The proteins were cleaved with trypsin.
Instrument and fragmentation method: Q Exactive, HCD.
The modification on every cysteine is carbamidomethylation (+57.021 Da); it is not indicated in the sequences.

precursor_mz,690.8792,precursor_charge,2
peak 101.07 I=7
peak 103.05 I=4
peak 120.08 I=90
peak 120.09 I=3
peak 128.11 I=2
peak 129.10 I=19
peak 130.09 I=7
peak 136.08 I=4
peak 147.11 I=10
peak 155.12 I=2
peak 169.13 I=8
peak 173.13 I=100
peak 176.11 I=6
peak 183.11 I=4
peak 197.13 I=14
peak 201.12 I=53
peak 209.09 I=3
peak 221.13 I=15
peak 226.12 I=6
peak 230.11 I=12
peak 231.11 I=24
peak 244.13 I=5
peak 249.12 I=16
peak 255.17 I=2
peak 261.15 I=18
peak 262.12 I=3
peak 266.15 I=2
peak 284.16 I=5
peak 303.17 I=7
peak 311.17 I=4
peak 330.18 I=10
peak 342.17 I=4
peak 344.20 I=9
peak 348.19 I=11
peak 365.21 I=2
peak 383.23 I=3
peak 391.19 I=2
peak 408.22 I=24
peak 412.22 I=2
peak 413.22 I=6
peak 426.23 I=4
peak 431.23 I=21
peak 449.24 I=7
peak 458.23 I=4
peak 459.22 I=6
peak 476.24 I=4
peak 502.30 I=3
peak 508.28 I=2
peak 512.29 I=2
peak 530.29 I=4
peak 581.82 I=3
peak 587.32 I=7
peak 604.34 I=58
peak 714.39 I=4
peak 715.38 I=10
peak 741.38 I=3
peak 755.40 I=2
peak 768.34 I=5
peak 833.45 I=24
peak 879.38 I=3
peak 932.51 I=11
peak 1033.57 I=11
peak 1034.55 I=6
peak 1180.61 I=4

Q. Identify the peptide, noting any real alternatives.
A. SLFTVTQPVFNK (confidence 99%)

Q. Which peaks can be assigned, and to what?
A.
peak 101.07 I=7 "Q immonium"
peak 103.05 I=4 "none"
peak 120.08 I=90 "F immonium"
peak 120.09 I=3 "none"
peak 128.11 I=2 "none"
peak 129.10 I=19 "y1-H2O"
peak 130.09 I=7 "y1-NH3"
peak 136.08 I=4 "none"
peak 147.11 I=10 "y1"
peak 155.12 I=2 "none"
peak 169.13 I=8 "internal PV-CO"
peak 173.13 I=100 "a2"
peak 176.11 I=6 "none"
peak 183.11 I=4 "b2-H2O"
peak 197.13 I=14 "internal PV"
peak 201.12 I=53 "b2"
peak 209.09 I=3 "none"
peak 221.13 I=15 "internal FT-CO"
peak 226.12 I=6 "internal QP"
peak 230.11 I=12 "internal TQ"
peak 231.11 I=24 "internal FT-H2O"
peak 244.13 I=5 "y2-NH3"
peak 249.12 I=16 "internal FT"
peak 255.17 I=2 "none"
peak 261.15 I=18 "y2"
peak 262.12 I=3 "internal FN"
peak 266.15 I=2 "none"
peak 284.16 I=5 "none"
peak 303.17 I=7 "none"
peak 311.17 I=4 "none"
peak 330.18 I=10 "b3-H2O"
peak 342.17 I=4 "none"
peak 344.20 I=9 "internal PVF"
peak 348.19 I=11 "b3"
peak 365.21 I=2 "none"
peak 383.23 I=3 "none"
peak 391.19 I=2 "y3-NH3"
peak 408.22 I=24 "y3"
peak 412.22 I=2 "none"
peak 413.22 I=6 "none"
peak 426.23 I=4 "internal VTQP"
peak 431.23 I=21 "b4-H2O"
peak 449.24 I=7 "b4"
peak 458.23 I=4 "internal PVFN"
peak 459.22 I=6 "none"
peak 476.24 I=4 "none"
peak 502.30 I=3 "none"
peak 508.28 I=2 "y9-H2O(2+)"
peak 512.29 I=2 "none"
peak 530.29 I=4 "b5-H2O"
peak 581.82 I=3 "y10-H2O(2+)"
peak 587.32 I=7 "y5-NH3"
peak 604.34 I=58 "y5"
peak 714.39 I=4 "none"
peak 715.38 I=10 "y6-NH3"
peak 741.38 I=3 "none"
peak 755.40 I=2 "none"
peak 768.34 I=5 "none"
peak 833.45 I=24 "y7"
peak 879.38 I=3 "none"
peak 932.51 I=11 "y8"
peak 1033.57 I=11 "y9"
peak 1034.55 I=6 "none"
peak 1180.61 I=4 "none"

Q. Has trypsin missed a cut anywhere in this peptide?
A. Missed cleavages: none.